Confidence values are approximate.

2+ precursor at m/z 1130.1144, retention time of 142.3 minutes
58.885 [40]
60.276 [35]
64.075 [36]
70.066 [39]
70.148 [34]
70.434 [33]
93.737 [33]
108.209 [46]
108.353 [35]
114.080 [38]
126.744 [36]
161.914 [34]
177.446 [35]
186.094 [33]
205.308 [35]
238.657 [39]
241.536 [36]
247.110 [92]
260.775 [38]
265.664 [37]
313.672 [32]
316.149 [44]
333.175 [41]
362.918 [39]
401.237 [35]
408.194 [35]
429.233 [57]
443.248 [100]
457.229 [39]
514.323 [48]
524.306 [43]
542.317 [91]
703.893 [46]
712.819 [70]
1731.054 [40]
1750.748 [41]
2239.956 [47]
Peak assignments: 70.07 Imm-P; 316.15 y3-NH3; 333.18 y3; 429.23 y4-NH3; 443.25 b4; 514.32 a5; 524.31 b5-H2O; 542.32 b5
First choice: LLSEVPIESIDGLVFSGGIGEK
Probability correct: 0.60
Could also be: none found
Precursor neutral mass: 2258.214 Da

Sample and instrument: Biological source: Cryptococcus neoformans VNI. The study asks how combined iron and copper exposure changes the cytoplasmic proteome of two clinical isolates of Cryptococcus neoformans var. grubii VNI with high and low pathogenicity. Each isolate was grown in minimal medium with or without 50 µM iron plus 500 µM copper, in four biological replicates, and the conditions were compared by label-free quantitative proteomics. Proteolysis was carried out with trypsin. Spectra from Q Exactive HF.